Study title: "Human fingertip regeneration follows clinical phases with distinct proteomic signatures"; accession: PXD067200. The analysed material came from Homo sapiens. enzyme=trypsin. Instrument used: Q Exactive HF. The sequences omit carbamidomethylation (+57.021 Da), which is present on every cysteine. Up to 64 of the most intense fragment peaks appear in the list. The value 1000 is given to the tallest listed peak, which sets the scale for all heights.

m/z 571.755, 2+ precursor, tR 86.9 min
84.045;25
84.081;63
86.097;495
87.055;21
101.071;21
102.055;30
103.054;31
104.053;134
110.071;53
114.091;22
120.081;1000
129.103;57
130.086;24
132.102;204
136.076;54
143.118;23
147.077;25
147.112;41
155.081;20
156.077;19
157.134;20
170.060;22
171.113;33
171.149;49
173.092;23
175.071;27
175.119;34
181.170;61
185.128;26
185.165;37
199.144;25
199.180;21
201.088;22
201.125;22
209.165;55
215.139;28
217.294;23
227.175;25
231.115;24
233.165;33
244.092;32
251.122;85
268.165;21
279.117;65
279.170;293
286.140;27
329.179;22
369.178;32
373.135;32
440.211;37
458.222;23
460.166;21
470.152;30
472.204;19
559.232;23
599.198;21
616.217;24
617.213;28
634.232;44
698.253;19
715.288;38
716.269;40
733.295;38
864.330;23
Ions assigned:
132.102  y1 +L
279.170  y2 +F
175.071  b2 +SS
634.232  b6
733.295  b7 +V
864.330  b8 +M
114.091  y1-H2O
244.092  b3-H2O
616.217  b6-H2O
715.288  b7-H2O
716.269  b7-NH3
147.077  a2
231.115  internal VM
251.122  internal MF-CO
279.117  internal MF
373.135  internal NEE
460.166  internal SNEE
472.204  internal NEEV
84.045  imm E-H2O
86.097  imm L/I
87.055  imm N
102.055  imm E
104.053  imm M
120.081  imm F
Rank 1: SSSNEEVMFL (0.98)
Modifications: none
Molecular formula: C48H75N11O19S
Calculated mass: 1141.4961 Da
Share of listed intensity explained: 69%
Bond coverage: 5 of 9
Organism: Homo sapiens
Precursor neutral mass: 1141.495 Da
Cleavage: one end was not made by the enzyme